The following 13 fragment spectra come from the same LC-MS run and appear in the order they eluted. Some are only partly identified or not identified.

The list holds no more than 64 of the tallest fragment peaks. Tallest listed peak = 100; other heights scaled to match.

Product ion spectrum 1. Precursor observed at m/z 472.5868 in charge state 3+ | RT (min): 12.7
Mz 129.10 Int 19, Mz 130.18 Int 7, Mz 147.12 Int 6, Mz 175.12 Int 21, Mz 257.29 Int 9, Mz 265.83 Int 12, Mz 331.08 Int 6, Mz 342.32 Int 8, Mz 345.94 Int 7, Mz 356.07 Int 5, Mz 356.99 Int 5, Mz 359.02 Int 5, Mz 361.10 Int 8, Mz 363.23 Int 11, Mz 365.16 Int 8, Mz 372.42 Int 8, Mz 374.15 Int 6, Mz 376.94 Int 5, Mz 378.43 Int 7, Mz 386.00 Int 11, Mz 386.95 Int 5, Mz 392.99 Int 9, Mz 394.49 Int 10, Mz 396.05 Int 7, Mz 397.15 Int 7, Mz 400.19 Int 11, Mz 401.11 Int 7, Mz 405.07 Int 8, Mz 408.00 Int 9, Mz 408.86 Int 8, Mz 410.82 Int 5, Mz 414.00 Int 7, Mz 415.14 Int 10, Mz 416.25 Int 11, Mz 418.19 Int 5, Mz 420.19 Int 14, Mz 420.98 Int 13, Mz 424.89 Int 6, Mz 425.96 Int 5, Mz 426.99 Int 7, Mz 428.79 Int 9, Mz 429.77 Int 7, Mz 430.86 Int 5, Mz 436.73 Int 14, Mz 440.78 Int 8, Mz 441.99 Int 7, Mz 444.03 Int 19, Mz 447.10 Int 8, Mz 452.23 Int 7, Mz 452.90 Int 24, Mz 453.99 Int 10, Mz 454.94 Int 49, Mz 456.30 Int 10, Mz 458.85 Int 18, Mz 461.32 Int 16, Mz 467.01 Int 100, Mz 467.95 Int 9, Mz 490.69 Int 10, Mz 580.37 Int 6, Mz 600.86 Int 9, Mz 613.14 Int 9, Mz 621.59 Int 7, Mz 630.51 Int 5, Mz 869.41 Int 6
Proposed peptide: no peptide assigned

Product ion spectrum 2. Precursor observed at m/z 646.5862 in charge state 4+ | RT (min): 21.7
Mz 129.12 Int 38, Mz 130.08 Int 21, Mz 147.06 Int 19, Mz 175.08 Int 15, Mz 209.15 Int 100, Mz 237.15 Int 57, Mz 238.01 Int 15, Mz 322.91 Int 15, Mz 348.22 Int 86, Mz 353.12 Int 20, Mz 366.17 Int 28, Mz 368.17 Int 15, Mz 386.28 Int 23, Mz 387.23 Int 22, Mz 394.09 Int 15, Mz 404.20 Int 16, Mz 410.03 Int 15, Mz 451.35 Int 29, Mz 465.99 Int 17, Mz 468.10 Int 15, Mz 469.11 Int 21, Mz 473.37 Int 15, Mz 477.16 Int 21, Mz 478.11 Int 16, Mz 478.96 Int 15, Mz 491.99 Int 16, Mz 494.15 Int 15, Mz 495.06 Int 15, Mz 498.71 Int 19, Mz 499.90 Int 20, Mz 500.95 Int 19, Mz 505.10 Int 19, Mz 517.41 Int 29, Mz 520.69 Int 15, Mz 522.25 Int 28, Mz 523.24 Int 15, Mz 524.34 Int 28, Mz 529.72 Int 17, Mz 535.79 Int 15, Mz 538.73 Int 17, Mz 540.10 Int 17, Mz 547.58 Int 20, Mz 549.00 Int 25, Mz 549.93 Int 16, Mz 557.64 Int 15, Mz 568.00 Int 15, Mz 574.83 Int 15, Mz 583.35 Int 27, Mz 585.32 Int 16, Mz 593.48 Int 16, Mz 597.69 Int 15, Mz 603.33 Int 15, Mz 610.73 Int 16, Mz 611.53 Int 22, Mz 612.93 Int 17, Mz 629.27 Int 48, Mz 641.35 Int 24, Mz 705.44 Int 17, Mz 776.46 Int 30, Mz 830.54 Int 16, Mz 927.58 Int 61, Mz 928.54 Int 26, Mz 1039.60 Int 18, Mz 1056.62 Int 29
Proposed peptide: no confident match

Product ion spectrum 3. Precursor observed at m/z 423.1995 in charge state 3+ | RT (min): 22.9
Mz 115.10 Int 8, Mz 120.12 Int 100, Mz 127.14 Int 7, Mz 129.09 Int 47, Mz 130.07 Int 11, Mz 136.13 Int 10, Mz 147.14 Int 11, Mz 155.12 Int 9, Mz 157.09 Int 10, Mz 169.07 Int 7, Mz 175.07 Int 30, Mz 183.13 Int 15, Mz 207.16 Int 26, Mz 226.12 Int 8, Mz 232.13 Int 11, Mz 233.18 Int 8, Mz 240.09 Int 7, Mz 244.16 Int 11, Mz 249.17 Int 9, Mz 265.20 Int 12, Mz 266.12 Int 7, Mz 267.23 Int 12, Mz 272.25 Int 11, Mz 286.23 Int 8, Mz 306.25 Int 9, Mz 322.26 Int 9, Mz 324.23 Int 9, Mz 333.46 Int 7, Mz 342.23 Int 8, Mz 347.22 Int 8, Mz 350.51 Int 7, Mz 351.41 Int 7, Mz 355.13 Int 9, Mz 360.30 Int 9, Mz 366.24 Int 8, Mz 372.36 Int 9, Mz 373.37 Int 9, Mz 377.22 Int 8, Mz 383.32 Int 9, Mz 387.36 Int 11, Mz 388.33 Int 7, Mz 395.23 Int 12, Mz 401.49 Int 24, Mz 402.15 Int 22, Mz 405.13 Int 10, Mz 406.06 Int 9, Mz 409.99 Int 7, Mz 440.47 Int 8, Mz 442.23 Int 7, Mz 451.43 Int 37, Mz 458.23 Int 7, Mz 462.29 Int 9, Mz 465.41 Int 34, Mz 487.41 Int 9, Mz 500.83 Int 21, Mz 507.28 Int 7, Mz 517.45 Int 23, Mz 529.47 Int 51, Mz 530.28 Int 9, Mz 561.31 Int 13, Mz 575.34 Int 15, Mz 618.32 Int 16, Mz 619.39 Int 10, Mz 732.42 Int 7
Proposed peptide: VTAQSISDGDM[+15.9949]K (confidence 25%); or LGSDEFC[+57.0215]VSPR via the M+1 peak (confidence 20%)
The evidence is split between these peptides.
Matched peaks for the first candidate: 129.09 -> y1-H2O | 147.14 -> y1 | 183.13 -> b2-H2O | 244.16 -> a3 or b5++ | 272.25 -> b3 | 561.31 -> b11++

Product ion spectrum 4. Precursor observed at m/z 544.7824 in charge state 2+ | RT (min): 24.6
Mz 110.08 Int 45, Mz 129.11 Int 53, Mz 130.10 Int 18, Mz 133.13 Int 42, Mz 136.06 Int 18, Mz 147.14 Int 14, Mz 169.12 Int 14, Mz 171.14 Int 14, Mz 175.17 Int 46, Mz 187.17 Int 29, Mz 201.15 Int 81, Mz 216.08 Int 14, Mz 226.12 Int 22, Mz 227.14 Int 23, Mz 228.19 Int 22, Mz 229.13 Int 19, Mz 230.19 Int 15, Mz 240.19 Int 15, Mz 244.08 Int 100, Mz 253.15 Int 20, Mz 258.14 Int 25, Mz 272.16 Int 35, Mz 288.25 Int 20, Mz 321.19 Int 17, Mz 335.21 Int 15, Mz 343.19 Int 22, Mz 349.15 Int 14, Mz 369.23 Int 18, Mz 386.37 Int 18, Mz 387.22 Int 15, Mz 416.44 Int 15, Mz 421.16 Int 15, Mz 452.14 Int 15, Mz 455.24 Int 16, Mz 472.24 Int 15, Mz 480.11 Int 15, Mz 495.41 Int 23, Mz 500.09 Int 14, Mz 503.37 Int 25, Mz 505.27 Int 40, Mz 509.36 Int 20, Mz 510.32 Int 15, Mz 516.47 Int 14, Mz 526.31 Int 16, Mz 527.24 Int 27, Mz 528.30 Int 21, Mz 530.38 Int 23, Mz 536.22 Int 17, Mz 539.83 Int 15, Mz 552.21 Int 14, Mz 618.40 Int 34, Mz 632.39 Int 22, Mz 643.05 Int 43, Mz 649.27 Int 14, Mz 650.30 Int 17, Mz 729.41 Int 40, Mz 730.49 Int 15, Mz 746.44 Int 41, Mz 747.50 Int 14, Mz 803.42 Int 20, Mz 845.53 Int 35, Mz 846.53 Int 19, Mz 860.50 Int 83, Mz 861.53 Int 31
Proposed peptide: no peptide assigned

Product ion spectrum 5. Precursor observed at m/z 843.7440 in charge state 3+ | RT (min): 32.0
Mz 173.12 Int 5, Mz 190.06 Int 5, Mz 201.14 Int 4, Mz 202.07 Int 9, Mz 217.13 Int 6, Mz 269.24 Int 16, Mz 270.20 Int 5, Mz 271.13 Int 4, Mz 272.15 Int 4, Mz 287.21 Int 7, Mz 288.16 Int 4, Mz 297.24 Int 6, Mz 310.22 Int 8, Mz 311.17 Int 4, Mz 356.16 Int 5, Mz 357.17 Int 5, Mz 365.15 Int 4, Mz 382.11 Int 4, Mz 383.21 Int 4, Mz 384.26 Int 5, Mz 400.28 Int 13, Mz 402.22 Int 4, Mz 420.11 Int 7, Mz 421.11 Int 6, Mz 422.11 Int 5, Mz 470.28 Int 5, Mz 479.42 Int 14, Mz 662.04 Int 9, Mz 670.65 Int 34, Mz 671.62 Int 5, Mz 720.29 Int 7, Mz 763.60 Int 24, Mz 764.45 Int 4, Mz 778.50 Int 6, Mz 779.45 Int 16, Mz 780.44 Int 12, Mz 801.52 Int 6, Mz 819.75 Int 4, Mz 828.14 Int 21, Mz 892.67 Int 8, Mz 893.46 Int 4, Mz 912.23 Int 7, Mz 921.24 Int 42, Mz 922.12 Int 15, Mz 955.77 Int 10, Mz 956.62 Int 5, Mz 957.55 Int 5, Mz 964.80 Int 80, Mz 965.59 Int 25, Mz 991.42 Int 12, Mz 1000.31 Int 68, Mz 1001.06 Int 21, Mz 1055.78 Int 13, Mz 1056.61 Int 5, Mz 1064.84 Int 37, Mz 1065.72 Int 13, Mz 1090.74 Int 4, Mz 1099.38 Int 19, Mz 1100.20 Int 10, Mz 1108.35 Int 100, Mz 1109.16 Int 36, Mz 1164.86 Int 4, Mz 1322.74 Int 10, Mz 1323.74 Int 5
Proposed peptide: GGSISEASGEESVPLGDRGSQEKPR (confidence 99%)
Mods: none
Matched peaks: 202.07 -> b3 | 272.15 -> y2 | 287.21 -> a4 | 297.24 -> b4-H2O | 384.26 -> b5-H2O | 400.28 -> y3 | 402.22 -> b5 | 479.42 -> y8++ | 670.65 -> y12++ | 763.60 -> y14++ | 801.52 -> y7 | 828.14 -> y15++ | 892.67 -> y16++ | 921.24 -> y17++ | 964.80 -> y18++ | 1000.31 -> y19++ | 1001.06 -> b21++ | 1064.84 -> y20++ | 1099.38 -> y21-H2O++ or y21-NH3++ | 1108.35 -> y21++ | 1164.86 -> y22++ | 1322.74 -> y12-NH3 | 1323.74 -> y12-NH3 isotope

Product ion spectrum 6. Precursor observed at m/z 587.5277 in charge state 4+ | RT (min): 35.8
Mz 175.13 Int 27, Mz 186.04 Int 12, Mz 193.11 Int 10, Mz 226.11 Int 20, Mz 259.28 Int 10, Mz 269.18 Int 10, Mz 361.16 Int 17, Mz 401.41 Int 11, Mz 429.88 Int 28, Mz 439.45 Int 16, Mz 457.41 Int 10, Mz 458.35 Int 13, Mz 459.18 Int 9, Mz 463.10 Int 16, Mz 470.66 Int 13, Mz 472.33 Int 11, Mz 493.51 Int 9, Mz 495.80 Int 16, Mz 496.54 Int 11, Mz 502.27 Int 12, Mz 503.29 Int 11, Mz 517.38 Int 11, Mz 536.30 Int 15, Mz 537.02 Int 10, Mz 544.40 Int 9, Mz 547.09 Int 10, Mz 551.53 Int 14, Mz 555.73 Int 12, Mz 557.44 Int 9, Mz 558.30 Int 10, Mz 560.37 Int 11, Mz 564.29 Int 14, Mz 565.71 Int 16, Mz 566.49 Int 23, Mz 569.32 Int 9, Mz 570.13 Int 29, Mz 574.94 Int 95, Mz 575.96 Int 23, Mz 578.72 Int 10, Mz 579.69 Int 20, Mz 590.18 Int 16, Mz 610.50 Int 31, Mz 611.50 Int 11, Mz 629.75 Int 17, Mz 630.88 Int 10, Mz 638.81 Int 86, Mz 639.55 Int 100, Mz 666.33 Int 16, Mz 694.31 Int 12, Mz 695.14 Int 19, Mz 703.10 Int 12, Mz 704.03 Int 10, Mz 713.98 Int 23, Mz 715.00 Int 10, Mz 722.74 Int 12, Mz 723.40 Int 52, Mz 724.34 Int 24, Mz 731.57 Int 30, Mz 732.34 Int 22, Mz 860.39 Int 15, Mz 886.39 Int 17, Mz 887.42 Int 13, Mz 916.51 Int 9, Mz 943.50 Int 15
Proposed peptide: YGPKGYGYGQGAGTLNMDRGER (confidence 99%)
Mods: none
Matched peaks: 175.13 -> y1 | 193.11 -> a2 | 259.28 -> y4++ | 361.16 -> y3 | 472.33 -> b9++ | 517.38 -> y4 | 574.94 -> y10++ | 610.50 -> y11++ | 638.81 -> y12++ | 666.33 -> b6 | 703.10 -> y13++ | 723.40 -> b7 | 724.34 -> b7 isotope | 731.57 -> y14++ | 860.39 -> y7-NH3 | 886.39 -> b8 | 943.50 -> b9

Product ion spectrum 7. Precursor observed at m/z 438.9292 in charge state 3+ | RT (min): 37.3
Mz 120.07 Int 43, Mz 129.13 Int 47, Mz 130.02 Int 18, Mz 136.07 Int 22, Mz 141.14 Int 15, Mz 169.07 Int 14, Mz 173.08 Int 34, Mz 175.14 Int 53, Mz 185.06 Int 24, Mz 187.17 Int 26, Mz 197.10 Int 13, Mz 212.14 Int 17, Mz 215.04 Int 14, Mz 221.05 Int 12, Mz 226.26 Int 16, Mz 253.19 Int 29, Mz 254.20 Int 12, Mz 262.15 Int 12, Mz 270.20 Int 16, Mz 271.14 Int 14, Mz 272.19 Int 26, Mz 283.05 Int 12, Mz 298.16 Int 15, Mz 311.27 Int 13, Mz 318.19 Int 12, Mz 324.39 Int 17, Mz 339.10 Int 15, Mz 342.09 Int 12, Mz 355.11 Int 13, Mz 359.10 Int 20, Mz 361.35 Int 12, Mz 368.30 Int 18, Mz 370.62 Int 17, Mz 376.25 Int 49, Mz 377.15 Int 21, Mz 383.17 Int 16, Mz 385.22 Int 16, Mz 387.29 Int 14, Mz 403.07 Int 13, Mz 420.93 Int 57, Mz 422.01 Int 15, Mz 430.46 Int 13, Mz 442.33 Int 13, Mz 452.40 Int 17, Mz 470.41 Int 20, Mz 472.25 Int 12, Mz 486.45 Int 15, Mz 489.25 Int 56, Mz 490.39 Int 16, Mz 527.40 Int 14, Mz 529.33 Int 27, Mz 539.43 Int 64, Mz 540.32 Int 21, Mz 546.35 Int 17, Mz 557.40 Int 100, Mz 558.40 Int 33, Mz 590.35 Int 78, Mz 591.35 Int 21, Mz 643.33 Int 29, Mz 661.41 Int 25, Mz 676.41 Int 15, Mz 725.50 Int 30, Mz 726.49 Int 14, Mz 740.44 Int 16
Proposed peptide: no confident match

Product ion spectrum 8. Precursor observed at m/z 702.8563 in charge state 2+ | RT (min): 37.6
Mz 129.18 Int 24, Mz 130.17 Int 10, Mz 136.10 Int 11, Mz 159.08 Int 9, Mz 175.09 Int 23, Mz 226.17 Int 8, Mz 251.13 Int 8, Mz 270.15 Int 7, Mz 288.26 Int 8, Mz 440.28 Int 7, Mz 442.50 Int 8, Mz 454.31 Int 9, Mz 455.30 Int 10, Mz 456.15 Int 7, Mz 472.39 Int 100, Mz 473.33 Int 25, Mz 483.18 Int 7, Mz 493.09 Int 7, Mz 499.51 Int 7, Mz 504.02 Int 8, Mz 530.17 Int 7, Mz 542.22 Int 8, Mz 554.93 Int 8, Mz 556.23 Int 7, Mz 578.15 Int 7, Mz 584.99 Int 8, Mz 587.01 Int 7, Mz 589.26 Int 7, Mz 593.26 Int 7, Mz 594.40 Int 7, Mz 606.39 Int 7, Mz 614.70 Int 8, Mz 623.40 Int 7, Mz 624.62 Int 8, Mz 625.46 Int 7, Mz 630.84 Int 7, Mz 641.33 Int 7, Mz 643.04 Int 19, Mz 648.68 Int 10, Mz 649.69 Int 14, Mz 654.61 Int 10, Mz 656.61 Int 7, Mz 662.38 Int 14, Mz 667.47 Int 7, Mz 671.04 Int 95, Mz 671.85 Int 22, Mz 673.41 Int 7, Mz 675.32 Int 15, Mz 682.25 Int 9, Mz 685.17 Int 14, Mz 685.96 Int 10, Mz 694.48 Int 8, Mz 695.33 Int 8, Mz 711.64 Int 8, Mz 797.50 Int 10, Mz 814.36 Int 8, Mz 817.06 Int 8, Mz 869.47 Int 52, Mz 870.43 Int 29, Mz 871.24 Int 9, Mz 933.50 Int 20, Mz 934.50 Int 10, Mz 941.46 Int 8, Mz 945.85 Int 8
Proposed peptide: no reliable match

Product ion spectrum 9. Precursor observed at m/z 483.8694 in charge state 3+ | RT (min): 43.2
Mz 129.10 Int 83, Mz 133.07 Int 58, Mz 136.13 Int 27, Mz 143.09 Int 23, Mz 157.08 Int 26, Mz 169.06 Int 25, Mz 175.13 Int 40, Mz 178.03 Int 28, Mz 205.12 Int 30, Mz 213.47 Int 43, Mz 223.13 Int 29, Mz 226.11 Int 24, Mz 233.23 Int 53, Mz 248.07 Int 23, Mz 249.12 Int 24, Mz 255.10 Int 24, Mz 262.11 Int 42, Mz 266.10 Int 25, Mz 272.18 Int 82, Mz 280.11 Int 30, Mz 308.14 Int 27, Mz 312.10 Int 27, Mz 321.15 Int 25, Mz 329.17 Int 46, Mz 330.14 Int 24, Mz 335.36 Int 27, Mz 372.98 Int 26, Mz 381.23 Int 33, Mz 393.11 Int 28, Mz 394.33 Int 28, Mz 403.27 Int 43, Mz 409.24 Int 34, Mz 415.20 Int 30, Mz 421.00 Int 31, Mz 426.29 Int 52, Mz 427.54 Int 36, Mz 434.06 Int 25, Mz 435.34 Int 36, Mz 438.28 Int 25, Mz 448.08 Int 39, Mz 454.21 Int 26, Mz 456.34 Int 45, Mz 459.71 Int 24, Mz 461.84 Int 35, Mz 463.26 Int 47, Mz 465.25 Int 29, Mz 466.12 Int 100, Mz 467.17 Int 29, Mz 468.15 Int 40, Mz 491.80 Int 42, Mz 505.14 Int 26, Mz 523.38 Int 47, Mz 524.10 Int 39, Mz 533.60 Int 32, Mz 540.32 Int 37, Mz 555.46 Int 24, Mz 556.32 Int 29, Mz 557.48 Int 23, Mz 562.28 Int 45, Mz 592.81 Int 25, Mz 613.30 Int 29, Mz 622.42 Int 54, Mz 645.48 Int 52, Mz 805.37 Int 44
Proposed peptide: C[+57.0215]C[+57.0215]FLC[+57.0215]M[+15.9949]VC[+57.0215]RK (confidence 90%)
Mods: carbamidomethylation on C1, carbamidomethylation on C2, carbamidomethylation on C5, oxidation on M6 and carbamidomethylation on C8
Matched peaks: 129.10 -> y1-H2O | 133.07 -> a1 | 321.15 -> b2 | 435.34 -> y6++ | 463.26 -> y3 | 468.15 -> b3 | 491.80 -> y7++ | 562.28 -> y4 | 645.48 -> y9++

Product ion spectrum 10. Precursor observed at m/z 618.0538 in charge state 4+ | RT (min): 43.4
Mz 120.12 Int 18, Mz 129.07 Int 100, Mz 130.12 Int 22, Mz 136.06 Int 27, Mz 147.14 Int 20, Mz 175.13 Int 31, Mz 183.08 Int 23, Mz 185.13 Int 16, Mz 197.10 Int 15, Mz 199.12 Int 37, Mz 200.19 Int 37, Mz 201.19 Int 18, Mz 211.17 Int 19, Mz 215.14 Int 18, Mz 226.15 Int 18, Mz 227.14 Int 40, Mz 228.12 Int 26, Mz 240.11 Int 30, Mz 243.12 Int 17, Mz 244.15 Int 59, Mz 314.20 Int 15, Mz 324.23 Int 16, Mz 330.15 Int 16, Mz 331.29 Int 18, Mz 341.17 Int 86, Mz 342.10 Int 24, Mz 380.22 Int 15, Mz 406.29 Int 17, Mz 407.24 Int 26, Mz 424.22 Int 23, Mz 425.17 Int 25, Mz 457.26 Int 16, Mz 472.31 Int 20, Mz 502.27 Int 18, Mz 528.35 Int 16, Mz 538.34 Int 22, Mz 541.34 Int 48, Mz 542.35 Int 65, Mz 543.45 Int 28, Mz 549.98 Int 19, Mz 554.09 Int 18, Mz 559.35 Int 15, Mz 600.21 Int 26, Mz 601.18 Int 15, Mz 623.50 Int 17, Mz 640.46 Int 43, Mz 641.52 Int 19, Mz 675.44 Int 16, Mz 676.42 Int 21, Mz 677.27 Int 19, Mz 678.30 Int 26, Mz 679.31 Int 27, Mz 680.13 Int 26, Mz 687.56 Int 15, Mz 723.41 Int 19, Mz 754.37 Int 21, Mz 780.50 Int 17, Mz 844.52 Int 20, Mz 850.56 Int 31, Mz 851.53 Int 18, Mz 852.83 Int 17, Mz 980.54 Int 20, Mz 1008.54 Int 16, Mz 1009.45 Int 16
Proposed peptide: not identified

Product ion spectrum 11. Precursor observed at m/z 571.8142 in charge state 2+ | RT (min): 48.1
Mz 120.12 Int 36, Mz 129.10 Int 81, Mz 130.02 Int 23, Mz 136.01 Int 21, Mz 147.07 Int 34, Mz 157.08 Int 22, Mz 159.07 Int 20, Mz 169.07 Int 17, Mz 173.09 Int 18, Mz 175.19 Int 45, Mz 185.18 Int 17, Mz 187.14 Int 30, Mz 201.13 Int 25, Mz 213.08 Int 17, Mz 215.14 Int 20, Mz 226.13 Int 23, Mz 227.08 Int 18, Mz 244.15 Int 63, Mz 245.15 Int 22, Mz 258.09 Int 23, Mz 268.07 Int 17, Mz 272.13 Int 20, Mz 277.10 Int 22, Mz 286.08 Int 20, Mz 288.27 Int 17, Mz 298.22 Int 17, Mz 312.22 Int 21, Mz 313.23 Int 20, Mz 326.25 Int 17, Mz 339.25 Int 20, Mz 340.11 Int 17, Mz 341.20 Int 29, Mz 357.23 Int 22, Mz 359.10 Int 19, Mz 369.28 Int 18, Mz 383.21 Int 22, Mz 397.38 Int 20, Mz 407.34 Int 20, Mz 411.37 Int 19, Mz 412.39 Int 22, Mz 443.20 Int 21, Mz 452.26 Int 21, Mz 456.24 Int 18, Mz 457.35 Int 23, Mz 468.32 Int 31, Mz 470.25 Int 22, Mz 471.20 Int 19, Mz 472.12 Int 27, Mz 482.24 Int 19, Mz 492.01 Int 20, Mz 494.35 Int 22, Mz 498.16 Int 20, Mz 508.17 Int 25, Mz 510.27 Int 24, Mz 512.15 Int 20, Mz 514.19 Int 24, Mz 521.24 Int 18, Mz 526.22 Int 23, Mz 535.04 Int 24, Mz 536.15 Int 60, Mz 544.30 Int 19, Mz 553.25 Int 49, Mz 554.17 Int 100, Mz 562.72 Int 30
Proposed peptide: none found

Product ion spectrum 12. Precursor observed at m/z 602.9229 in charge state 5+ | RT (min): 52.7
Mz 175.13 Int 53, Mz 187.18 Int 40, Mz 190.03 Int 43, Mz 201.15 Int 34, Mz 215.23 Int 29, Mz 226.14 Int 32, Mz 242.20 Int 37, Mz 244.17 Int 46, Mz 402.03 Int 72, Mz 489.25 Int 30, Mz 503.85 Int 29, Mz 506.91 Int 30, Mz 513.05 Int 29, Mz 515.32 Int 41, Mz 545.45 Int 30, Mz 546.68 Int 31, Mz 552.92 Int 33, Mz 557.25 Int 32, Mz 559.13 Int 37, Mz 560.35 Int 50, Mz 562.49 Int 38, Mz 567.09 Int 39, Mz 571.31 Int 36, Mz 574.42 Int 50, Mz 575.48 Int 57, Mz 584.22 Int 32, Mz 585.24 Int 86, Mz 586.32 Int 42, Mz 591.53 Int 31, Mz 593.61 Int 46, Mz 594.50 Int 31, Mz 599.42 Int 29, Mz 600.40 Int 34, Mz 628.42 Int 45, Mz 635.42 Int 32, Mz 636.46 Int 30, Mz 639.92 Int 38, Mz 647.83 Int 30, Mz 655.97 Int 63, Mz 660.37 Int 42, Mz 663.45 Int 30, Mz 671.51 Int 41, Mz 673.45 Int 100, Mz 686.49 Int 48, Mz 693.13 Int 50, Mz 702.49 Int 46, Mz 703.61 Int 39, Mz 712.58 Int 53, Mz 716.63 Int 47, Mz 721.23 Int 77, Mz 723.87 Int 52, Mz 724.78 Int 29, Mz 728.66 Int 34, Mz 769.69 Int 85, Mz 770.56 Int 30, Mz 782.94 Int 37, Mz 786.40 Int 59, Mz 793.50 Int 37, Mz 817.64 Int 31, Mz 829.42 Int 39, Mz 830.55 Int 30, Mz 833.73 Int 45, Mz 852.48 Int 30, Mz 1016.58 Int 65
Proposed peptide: not identified

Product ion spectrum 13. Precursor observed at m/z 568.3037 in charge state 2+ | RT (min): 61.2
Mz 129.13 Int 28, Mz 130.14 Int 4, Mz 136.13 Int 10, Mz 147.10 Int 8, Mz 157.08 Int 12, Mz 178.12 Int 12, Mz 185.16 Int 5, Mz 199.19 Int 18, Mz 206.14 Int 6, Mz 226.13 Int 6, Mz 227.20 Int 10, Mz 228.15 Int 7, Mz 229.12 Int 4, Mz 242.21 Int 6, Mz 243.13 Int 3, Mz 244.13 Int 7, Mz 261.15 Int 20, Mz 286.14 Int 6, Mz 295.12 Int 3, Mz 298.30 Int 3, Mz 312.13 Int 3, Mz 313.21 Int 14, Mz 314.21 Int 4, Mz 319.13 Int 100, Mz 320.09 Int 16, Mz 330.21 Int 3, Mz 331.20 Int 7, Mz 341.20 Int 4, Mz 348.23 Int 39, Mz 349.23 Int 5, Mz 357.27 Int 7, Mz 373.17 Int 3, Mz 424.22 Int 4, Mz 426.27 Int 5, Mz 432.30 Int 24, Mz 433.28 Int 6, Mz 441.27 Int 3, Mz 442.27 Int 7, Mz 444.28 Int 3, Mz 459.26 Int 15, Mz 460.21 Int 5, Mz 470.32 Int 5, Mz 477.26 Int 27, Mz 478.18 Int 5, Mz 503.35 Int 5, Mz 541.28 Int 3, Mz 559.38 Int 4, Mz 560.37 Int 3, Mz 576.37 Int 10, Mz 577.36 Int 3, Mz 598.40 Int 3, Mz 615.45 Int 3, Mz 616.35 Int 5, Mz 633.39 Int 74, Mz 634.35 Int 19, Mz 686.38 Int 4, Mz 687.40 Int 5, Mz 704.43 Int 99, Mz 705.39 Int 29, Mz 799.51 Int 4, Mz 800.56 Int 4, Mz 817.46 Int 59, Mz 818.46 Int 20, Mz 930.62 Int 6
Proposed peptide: M[+15.9949]GNITKRGSR (confidence 60%); or KDIDSFVPSK (confidence 20%)
The evidence is split between these peptides.
Matched peaks for the first candidate: 157.08 -> y1-H2O | 244.13 -> y2-H2O | 319.13 -> b3 or y3 | 432.30 -> b4 | 433.28 -> b4 isotope | 633.39 -> a6 | 686.38 -> y6-H2O | 687.40 -> y6-NH3 | 704.43 -> y6 | 705.39 -> y6 isotope | 817.46 -> y7 or b7

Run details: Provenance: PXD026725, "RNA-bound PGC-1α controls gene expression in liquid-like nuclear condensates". Taxonomy: Mus musculus. The study asks how the C-terminal domain of the transcriptional coactivator PGC-1α binds RNA and assembles protein complexes in muscle cells. Recombinant His-tagged PGC-1α CTD was used to pull down interacting proteins from C2C12 myotube nuclear extracts, with or without RNase treatment, against no-bait controls; TMT proteomics was also performed. Cleavage enzyme: trypsin. Low-resolution MS/MS; allow 0.5 m/z on fragment masses.